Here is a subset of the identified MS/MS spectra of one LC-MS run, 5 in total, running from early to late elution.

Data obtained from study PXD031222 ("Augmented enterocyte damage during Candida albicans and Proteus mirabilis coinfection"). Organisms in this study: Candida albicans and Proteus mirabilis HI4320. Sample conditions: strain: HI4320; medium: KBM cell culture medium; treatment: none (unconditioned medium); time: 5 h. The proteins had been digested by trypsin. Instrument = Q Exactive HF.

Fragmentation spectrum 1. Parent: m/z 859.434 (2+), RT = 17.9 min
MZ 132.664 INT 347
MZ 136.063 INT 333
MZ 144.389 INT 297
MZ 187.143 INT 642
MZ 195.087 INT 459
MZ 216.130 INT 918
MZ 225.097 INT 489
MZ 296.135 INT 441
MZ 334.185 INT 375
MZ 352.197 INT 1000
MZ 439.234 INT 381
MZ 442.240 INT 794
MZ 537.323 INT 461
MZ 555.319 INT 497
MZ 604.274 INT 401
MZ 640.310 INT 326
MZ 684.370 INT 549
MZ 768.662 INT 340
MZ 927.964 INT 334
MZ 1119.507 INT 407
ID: TLHSNSHSAVEIGHTK [probable, 90%]
Calculated mass: 1716.8543 Da
Share of listed intensity explained: 66%
Cleavages seen: 6 of 15
Species: Proteus mirabilis
Labelled peaks:
MZ 132.664 INT 347 "n/a"
MZ 136.063 INT 333 "n/a"
MZ 144.389 INT 297 "n/a"
MZ 187.143 INT 642 "a2"
MZ 195.087 INT 459 "int(GH)"
MZ 216.130 INT 918 "n/a"
MZ 225.097 INT 489 "int(HS)"
MZ 296.135 INT 441 "int(HSA)"
MZ 334.185 INT 375 "b3-18"
MZ 352.197 INT 1000 "b3"
MZ 439.234 INT 381 "b4"
MZ 442.240 INT 794 "y4"
MZ 537.323 INT 461 "y5-18"
MZ 555.319 INT 497 "y5"
MZ 604.274 INT 401 "n/a"
MZ 640.310 INT 326 "b6"
MZ 684.370 INT 549 "y6"
MZ 768.662 INT 340 "n/a"
MZ 927.964 INT 334 "n/a"
MZ 1119.507 INT 407 "n/a"

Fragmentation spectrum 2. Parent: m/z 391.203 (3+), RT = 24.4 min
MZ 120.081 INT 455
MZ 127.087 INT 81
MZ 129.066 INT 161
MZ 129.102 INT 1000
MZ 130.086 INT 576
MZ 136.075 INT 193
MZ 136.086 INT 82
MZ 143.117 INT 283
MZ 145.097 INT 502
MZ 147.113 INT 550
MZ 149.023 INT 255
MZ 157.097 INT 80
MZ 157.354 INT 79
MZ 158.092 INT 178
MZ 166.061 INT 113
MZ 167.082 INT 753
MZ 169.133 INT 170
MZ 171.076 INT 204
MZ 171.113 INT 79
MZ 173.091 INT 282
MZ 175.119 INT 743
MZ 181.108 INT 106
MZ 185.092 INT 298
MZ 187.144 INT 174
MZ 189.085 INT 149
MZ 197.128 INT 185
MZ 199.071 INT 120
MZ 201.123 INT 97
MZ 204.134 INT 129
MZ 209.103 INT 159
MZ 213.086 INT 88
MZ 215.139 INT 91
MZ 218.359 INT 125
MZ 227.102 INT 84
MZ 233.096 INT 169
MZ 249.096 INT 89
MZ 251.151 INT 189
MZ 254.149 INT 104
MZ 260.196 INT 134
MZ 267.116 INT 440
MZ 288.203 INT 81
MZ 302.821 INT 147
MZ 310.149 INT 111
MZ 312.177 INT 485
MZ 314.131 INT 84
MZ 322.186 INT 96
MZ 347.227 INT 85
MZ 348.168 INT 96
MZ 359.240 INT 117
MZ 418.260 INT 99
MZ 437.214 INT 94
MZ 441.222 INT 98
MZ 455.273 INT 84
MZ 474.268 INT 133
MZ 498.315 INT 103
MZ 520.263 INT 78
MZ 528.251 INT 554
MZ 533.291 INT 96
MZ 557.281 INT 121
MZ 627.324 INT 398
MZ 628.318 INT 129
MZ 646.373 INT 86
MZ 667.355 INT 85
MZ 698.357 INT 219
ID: TDTAHLDASLK [probable, 90%]
Calculated mass: 1170.5881 Da
Share of listed intensity explained: 22%
Cleavages seen: 6 of 10
Species: Proteus mirabilis
Labelled peaks:
MZ 120.081 INT 455 "n/a"
MZ 127.087 INT 81 "n/a"
MZ 129.066 INT 161 "n/a"
MZ 129.102 INT 1000 "y1-18"
MZ 130.086 INT 576 "y1-17"
MZ 136.075 INT 193 "n/a"
MZ 136.086 INT 82 "n/a"
MZ 143.117 INT 283 "n/a"
MZ 145.097 INT 502 "n/a"
MZ 147.113 INT 550 "y1"
MZ 149.023 INT 255 "n/a"
MZ 157.097 INT 80 "n/a"
MZ 157.354 INT 79 "n/a"
MZ 158.092 INT 178 "n/a"
MZ 166.061 INT 113 "n/a"
MZ 167.082 INT 753 "n/a"
MZ 169.133 INT 170 "n/a"
MZ 171.076 INT 204 "n/a"
MZ 171.113 INT 79 "n/a"
MZ 173.091 INT 282 "n/a"
MZ 175.119 INT 743 "n/a"
MZ 181.108 INT 106 "n/a"
MZ 185.092 INT 298 "n/a"
MZ 187.144 INT 174 "n/a"
MZ 189.085 INT 149 "a2"
MZ 197.128 INT 185 "n/a"
MZ 199.071 INT 120 "b2-18"
MZ 201.123 INT 97 "y4-17^2"
MZ 204.134 INT 129 "n/a"
MZ 209.103 INT 159 "n/a"
MZ 213.086 INT 88 "n/a"
MZ 215.139 INT 91 "n/a"
MZ 218.359 INT 125 "n/a"
MZ 227.102 INT 84 "n/a"
MZ 233.096 INT 169 "n/a"
MZ 249.096 INT 89 "n/a"
MZ 251.151 INT 189 "n/a"
MZ 254.149 INT 104 "n/a"
MZ 260.196 INT 134 "y2"
MZ 267.116 INT 440 "n/a"
MZ 288.203 INT 81 "n/a"
MZ 302.821 INT 147 "n/a"
MZ 310.149 INT 111 "n/a"
MZ 312.177 INT 485 "n/a"
MZ 314.131 INT 84 "n/a"
MZ 322.186 INT 96 "n/a"
MZ 347.227 INT 85 "y3"
MZ 348.168 INT 96 "n/a"
MZ 359.240 INT 117 "n/a"
MZ 418.260 INT 99 "y4"
MZ 437.214 INT 94 "n/a"
MZ 441.222 INT 98 "n/a"
MZ 455.273 INT 84 "n/a"
MZ 474.268 INT 133 "n/a"
MZ 498.315 INT 103 "n/a"
MZ 520.263 INT 78 "n/a"
MZ 528.251 INT 554 "n/a"
MZ 533.291 INT 96 "y5"
MZ 557.281 INT 121 "n/a"
MZ 627.324 INT 398 "n/a"
MZ 628.318 INT 129 "n/a"
MZ 646.373 INT 86 "y6"
MZ 667.355 INT 85 "n/a"
MZ 698.357 INT 219 "n/a"

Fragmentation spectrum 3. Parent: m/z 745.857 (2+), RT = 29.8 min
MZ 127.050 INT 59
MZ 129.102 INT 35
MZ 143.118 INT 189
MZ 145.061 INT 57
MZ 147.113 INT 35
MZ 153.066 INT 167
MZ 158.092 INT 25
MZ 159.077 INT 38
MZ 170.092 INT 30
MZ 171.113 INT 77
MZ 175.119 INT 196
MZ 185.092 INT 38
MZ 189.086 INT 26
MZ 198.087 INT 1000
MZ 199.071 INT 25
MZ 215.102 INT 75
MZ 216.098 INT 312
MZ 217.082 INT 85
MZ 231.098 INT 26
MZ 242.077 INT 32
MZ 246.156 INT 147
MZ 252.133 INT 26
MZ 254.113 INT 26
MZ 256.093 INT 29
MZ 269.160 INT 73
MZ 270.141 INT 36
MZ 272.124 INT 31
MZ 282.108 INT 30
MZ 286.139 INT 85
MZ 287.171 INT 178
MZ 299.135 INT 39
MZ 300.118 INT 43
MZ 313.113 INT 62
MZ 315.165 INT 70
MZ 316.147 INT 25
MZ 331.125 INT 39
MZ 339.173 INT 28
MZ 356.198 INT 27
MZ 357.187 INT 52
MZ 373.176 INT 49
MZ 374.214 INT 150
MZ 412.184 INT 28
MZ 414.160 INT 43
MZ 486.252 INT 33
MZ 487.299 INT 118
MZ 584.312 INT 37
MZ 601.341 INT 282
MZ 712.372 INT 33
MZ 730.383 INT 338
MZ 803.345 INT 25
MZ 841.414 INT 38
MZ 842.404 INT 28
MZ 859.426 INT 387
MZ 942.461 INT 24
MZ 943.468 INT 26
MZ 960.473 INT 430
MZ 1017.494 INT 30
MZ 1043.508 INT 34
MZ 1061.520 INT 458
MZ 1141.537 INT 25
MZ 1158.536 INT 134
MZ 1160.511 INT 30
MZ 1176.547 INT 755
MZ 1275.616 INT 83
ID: GSAVDTTEENLQAR [secure, 99%]
Calculated mass: 1489.7009 Da
Share of listed intensity explained: 85%
Cleavages seen: 12 of 13
Species: Proteus mirabilis
Labelled peaks:
MZ 127.050 INT 59 "b2-18"
MZ 129.102 INT 35 "n/a"
MZ 143.118 INT 189 "int(AV-28)"
MZ 145.061 INT 57 "b2"
MZ 147.113 INT 35 "n/a"
MZ 153.066 INT 167 "n/a"
MZ 158.092 INT 25 "y1-17"
MZ 159.077 INT 38 "int(SA)"
MZ 170.092 INT 30 "n/a"
MZ 171.113 INT 77 "int(AV)"
MZ 175.119 INT 196 "y1"
MZ 185.092 INT 38 "n/a"
MZ 189.086 INT 26 "int(DT-28)"
MZ 198.087 INT 1000 "b3-18"
MZ 199.071 INT 25 "int(DT-18)"
MZ 215.102 INT 75 "int(VD)"
MZ 216.098 INT 312 "b3"
MZ 217.082 INT 85 "int(DT)"
MZ 231.098 INT 26 "int(TE)"
MZ 242.077 INT 32 "n/a"
MZ 246.156 INT 147 "y2"
MZ 252.133 INT 26 "n/a"
MZ 254.113 INT 26 "n/a"
MZ 256.093 INT 29 "n/a"
MZ 269.160 INT 73 "n/a"
MZ 270.141 INT 36 "n/a"
MZ 272.124 INT 31 "n/a"
MZ 282.108 INT 30 "n/a"
MZ 286.139 INT 85 "int(AVD)"
MZ 287.171 INT 178 "a4"
MZ 299.135 INT 39 "n/a"
MZ 300.118 INT 43 "n/a"
MZ 313.113 INT 62 "n/a"
MZ 315.165 INT 70 "b4"
MZ 316.147 INT 25 "n/a"
MZ 331.125 INT 39 "n/a"
MZ 339.173 INT 28 "n/a"
MZ 356.198 INT 27 "n/a"
MZ 357.187 INT 52 "y3-17"
MZ 373.176 INT 49 "n/a"
MZ 374.214 INT 150 "y3"
MZ 412.184 INT 28 "b5-18"
MZ 414.160 INT 43 "n/a"
MZ 486.252 INT 33 "n/a"
MZ 487.299 INT 118 "y4"
MZ 584.312 INT 37 "y5-17"
MZ 601.341 INT 282 "y5"
MZ 712.372 INT 33 "y6-18"
MZ 730.383 INT 338 "y6"
MZ 803.345 INT 25 "n/a"
MZ 841.414 INT 38 "y7-18"
MZ 842.404 INT 28 "y7-17"
MZ 859.426 INT 387 "y7"
MZ 942.461 INT 24 "y8-18"
MZ 943.468 INT 26 "y8-18 iso1"
MZ 960.473 INT 430 "y8"
MZ 1017.494 INT 30 "n/a"
MZ 1043.508 INT 34 "y9-18"
MZ 1061.520 INT 458 "y9"
MZ 1141.537 INT 25 "n/a"
MZ 1158.536 INT 134 "y10-18"
MZ 1160.511 INT 30 "n/a"
MZ 1176.547 INT 755 "y10"
MZ 1275.616 INT 83 "y11"

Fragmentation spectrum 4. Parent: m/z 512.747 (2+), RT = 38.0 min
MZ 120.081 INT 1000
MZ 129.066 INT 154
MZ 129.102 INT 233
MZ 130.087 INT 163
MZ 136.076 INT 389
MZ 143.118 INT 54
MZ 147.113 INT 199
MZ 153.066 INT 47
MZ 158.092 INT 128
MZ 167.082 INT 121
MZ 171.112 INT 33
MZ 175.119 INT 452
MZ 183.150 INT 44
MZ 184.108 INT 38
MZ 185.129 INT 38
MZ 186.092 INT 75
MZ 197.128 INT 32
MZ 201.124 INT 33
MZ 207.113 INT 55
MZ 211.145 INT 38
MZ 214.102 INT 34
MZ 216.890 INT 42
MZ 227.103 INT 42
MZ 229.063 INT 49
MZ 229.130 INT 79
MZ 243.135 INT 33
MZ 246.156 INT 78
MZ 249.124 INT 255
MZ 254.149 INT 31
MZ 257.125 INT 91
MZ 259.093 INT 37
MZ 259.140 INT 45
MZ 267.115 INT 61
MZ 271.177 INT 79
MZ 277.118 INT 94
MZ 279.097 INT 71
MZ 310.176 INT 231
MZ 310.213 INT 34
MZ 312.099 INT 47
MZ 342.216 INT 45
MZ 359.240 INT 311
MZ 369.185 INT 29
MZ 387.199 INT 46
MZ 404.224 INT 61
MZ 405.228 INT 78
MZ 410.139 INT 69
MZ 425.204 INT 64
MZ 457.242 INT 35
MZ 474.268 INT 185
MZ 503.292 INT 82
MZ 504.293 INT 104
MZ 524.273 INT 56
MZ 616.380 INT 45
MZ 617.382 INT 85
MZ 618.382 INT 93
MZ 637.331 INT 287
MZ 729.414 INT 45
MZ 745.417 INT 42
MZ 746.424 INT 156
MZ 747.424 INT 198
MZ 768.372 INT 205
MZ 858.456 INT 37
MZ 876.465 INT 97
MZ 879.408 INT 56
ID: GAQMYDLAR [secure, 99%]
Calculated mass: 1023.4808 Da
Share of listed intensity explained: 35%
Cleavages seen: 7 of 8
Species: Proteus mirabilis
Labelled peaks:
MZ 120.081 INT 1000 "n/a"
MZ 129.066 INT 154 "b2"
MZ 129.102 INT 233 "n/a"
MZ 130.087 INT 163 "n/a"
MZ 136.076 INT 389 "immonium Y"
MZ 143.118 INT 54 "n/a"
MZ 147.113 INT 199 "n/a"
MZ 153.066 INT 47 "n/a"
MZ 158.092 INT 128 "y1-17"
MZ 167.082 INT 121 "n/a"
MZ 171.112 INT 33 "n/a"
MZ 175.119 INT 452 "y1"
MZ 183.150 INT 44 "n/a"
MZ 184.108 INT 38 "n/a"
MZ 185.129 INT 38 "n/a"
MZ 186.092 INT 75 "n/a"
MZ 197.128 INT 32 "n/a"
MZ 201.124 INT 33 "n/a"
MZ 207.113 INT 55 "n/a"
MZ 211.145 INT 38 "n/a"
MZ 214.102 INT 34 "n/a"
MZ 216.890 INT 42 "n/a"
MZ 227.103 INT 42 "n/a"
MZ 229.063 INT 49 "n/a"
MZ 229.130 INT 79 "a3"
MZ 243.135 INT 33 "n/a"
MZ 246.156 INT 78 "y2"
MZ 249.124 INT 255 "n/a"
MZ 254.149 INT 31 "n/a"
MZ 257.125 INT 91 "b3"
MZ 259.093 INT 37 "n/a"
MZ 259.140 INT 45 "n/a"
MZ 267.115 INT 61 "n/a"
MZ 271.177 INT 79 "n/a"
MZ 277.118 INT 94 "n/a"
MZ 279.097 INT 71 "n/a"
MZ 310.176 INT 231 "n/a"
MZ 310.213 INT 34 "n/a"
MZ 312.099 INT 47 "n/a"
MZ 342.216 INT 45 "y3-17"
MZ 359.240 INT 311 "y3"
MZ 369.185 INT 29 "n/a"
MZ 387.199 INT 46 "n/a"
MZ 404.224 INT 61 "n/a"
MZ 405.228 INT 78 "n/a"
MZ 410.139 INT 69 "int(MYD)"
MZ 425.204 INT 64 "n/a"
MZ 457.242 INT 35 "y4-17"
MZ 474.268 INT 185 "y4"
MZ 503.292 INT 82 "n/a"
MZ 504.293 INT 104 "n/a"
MZ 524.273 INT 56 "n/a"
MZ 616.380 INT 45 "n/a"
MZ 617.382 INT 85 "n/a"
MZ 618.382 INT 93 "n/a"
MZ 637.331 INT 287 "y5"
MZ 729.414 INT 45 "n/a"
MZ 745.417 INT 42 "n/a"
MZ 746.424 INT 156 "n/a"
MZ 747.424 INT 198 "n/a"
MZ 768.372 INT 205 "y6"
MZ 858.456 INT 37 "n/a"
MZ 876.465 INT 97 "n/a"
MZ 879.408 INT 56 "y7-17"
Further peaks fit a co-eluting peptide: FEELVQTR, 2+, precursor 511.27. Ions: 277.118 -> b2, 404.224 -> y3, 503.292 -> y4, 616.380 -> y5, 745.417 -> y6

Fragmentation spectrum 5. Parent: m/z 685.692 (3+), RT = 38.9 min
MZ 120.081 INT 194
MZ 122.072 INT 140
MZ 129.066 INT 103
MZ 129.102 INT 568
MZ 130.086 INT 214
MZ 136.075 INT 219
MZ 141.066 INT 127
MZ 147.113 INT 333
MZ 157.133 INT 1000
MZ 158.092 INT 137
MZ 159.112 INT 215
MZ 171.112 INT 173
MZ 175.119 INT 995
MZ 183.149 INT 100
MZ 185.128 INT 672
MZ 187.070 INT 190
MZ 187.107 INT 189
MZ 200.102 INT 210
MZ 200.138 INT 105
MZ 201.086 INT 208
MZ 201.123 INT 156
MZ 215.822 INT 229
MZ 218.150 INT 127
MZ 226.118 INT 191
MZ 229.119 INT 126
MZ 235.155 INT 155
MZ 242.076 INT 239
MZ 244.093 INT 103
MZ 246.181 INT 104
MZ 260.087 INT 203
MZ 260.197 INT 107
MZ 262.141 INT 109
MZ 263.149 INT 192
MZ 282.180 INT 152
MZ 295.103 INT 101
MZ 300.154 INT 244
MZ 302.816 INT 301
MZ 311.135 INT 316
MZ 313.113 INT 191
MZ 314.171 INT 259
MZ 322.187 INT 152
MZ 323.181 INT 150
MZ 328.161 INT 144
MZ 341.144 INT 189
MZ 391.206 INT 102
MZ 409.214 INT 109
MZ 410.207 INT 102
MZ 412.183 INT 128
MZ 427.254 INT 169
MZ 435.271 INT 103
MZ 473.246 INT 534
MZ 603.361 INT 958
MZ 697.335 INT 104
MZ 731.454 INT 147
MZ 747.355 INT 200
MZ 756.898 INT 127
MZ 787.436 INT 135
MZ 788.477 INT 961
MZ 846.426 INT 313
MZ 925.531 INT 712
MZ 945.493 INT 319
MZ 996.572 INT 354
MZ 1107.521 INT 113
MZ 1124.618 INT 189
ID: LADGSVAESTQAHGKPALFR [secure, 99%]
Calculated mass: 2054.0545 Da
Share of listed intensity explained: 54%
Cleavages seen: 11 of 19
Species: Proteus mirabilis
Labelled peaks:
MZ 120.081 INT 194 "immonium F"
MZ 122.072 INT 140 "n/a"
MZ 129.066 INT 103 "n/a"
MZ 129.102 INT 568 "n/a"
MZ 130.086 INT 214 "n/a"
MZ 136.075 INT 219 "n/a"
MZ 141.066 INT 127 "n/a"
MZ 147.113 INT 333 "n/a"
MZ 157.133 INT 1000 "a2"
MZ 158.092 INT 137 "y1-17"
MZ 159.112 INT 215 "int(SV-28)"
MZ 171.112 INT 173 "int(VA)"
MZ 175.119 INT 995 "y1"
MZ 183.149 INT 100 "n/a"
MZ 185.128 INT 672 "b2"
MZ 187.070 INT 190 "int(AD)"
MZ 187.107 INT 189 "int(SV)"
MZ 200.102 INT 210 "int(QA)"
MZ 200.138 INT 105 "n/a"
MZ 201.086 INT 208 "int(AE)"
MZ 201.123 INT 156 "n/a"
MZ 215.822 INT 229 "n/a"
MZ 218.150 INT 127 "n/a"
MZ 226.118 INT 191 "n/a"
MZ 229.119 INT 126 "n/a"
MZ 235.155 INT 155 "n/a"
MZ 242.076 INT 239 "int(DGS-18)"
MZ 244.093 INT 103 "int(ADG)"
MZ 246.181 INT 104 "n/a"
MZ 260.087 INT 203 "int(DGS)"
MZ 260.197 INT 107 "n/a"
MZ 262.141 INT 109 "n/a"
MZ 263.149 INT 192 "n/a"
MZ 282.180 INT 152 "int(PAL)"
MZ 295.103 INT 101 "n/a"
MZ 300.154 INT 244 "b3"
MZ 302.816 INT 301 "n/a"
MZ 311.135 INT 316 "n/a"
MZ 313.113 INT 191 "n/a"
MZ 314.171 INT 259 "n/a"
MZ 322.187 INT 152 "y2"
MZ 323.181 INT 150 "int(HGK)"
MZ 328.161 INT 144 "n/a"
MZ 341.144 INT 189 "n/a"
MZ 391.206 INT 102 "n/a"
MZ 409.214 INT 109 "n/a"
MZ 410.207 INT 102 "n/a"
MZ 412.183 INT 128 "n/a"
MZ 427.254 INT 169 "n/a"
MZ 435.271 INT 103 "y3"
MZ 473.246 INT 534 "n/a"
MZ 603.361 INT 958 "y5"
MZ 697.335 INT 104 "n/a"
MZ 731.454 INT 147 "y6"
MZ 747.355 INT 200 "n/a"
MZ 756.898 INT 127 "y14^2"
MZ 787.436 INT 135 "n/a"
MZ 788.477 INT 961 "y7"
MZ 846.426 INT 313 "n/a"
MZ 925.531 INT 712 "y8"
MZ 945.493 INT 319 "n/a"
MZ 996.572 INT 354 "y9"
MZ 1107.521 INT 113 "n/a"
MZ 1124.618 INT 189 "n/a"